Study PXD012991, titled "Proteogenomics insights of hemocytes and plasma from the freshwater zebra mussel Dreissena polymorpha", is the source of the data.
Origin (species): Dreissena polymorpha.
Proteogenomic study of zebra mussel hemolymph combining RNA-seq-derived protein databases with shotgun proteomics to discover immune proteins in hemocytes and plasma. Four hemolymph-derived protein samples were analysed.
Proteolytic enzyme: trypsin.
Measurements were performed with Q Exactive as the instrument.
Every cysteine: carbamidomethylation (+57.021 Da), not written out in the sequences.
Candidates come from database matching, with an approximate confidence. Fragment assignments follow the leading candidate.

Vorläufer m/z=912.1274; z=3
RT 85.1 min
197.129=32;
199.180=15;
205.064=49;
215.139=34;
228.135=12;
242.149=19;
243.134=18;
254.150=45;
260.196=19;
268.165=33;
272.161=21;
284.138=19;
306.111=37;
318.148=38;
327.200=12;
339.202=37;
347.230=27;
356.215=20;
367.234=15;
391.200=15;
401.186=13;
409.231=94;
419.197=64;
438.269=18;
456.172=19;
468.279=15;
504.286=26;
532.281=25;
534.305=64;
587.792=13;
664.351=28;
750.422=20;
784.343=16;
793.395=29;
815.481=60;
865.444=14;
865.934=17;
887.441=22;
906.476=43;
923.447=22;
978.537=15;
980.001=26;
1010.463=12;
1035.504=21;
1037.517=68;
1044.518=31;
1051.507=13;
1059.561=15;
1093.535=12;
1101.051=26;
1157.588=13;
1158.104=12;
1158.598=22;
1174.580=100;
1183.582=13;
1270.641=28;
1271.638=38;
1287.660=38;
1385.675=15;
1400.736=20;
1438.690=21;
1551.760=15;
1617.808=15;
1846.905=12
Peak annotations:
y3 +PHR	409.231
y6 +IID	750.422
y7 +D	865.444
y8 +L	978.537
y12	1438.690
y13 +L	1551.760
b3 +APV	268.165
b4 +A	339.202
b5 +V	438.269
b23-H2O(2+)	1271.638
Best hit: APVAVPWYEGILSEEDLDIIDPHR - good, 90%
Modified residues: none | Formula: C125H188N30O39 | Backbone bonds with an ion: 9 of 23 | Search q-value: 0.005 | Organism: Dreissena polymorpha | Residues whose order the peaks leave open: A1-V3, P6-I11, S13-D16, I19-D21, P22-R24